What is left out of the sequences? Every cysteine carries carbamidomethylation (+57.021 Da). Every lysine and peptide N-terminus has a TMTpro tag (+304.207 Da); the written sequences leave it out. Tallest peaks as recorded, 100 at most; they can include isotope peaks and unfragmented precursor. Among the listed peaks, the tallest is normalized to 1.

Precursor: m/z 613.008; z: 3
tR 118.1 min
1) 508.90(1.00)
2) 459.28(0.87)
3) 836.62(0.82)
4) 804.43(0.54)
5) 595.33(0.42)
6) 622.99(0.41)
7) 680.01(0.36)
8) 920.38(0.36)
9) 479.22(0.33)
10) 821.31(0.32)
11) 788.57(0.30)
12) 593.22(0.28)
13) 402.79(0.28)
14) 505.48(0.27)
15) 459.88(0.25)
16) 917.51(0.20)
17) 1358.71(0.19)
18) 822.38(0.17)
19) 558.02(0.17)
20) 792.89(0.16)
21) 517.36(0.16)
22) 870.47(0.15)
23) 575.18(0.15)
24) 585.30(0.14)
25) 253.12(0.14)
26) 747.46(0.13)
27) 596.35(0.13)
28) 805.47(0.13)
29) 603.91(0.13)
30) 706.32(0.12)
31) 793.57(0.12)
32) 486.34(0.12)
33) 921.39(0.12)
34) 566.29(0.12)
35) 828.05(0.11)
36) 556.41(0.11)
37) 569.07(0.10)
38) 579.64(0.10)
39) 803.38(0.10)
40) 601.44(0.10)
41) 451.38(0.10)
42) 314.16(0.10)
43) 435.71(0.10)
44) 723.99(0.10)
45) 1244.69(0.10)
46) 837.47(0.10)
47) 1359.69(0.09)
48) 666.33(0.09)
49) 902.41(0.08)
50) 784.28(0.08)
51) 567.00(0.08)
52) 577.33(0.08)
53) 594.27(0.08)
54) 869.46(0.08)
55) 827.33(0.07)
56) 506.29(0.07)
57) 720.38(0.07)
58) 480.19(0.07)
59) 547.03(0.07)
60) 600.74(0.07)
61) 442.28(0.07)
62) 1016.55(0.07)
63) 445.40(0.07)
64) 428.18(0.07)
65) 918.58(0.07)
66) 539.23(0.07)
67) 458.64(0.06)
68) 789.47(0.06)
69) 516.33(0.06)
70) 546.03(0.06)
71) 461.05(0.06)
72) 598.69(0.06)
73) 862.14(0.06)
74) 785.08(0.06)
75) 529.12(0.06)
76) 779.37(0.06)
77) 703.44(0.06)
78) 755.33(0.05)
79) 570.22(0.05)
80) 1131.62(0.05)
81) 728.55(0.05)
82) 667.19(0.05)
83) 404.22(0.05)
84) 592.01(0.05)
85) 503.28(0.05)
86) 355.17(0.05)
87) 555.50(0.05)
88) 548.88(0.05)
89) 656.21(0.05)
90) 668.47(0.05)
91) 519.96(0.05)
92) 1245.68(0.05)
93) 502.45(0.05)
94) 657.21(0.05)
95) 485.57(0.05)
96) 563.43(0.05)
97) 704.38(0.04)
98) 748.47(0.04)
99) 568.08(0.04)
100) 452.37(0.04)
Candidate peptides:
1. VLVMGIVDLNPESF: 99%
Mods: only the fixed ones
Molecular formula: C78[13C]7H138N16[15N]2O24S
Calculated monoisotopic mass: 1836.0028 Da
Cleavages seen: 12 of 13
Protein: Galectin-related protein (LGALSL, Q3ZCW2)
Protein positions: 54-67
Neutral mass: 1836.002 Da
Peptide ends: one end was not made by the enzyme
Order not shown by the fragments: V3-M4
Annotation: 253.12 = y2, 479.22 = y4, 593.22 = y5, 706.32 = y6, 821.31 = y7, 920.38 = y8, 404.22 = b1, 517.36 = b2, 747.46 = b4, 804.43 = b5, 917.51 = b6, 459.28 = b6(2+), 1016.55 = b7, 508.90 = b7(2+), 1131.62 = b8, 566.29 = b8(2+), 1244.69 = b9, 622.99 = b9(2+), 1358.71 = b10, 680.01 = b10(2+), 728.55 = b11(2+), 792.89 = b12(2+), 836.62 = b13(2+), 575.18 = y5-H2O, 902.41 = y8-H2O, 480.19 = y4 13C, 594.27 = y5 13C, 748.47 = b4 13C, 805.47 = b5 13C, 822.38 = y7 13C, 918.58 = b6 13C, 921.39 = y8 13C, 1245.68 = b9 13C, 1359.69 = b10 13C

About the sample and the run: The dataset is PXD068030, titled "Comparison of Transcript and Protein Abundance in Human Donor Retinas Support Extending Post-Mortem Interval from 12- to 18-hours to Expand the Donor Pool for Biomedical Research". Species of origin: Homo sapiens. The sample: material: retina (macular punch inferior to fovea); mixed in multiplex: post-mortem interval 12 h and 18 h, 7 donors; fraction: high pH fraction 30% acetonitrile. Digest: trypsin. MS/MS on Orbitrap Eclipse, fragmentation by CID. Expect fragment mass errors of up to 0.5 m/z.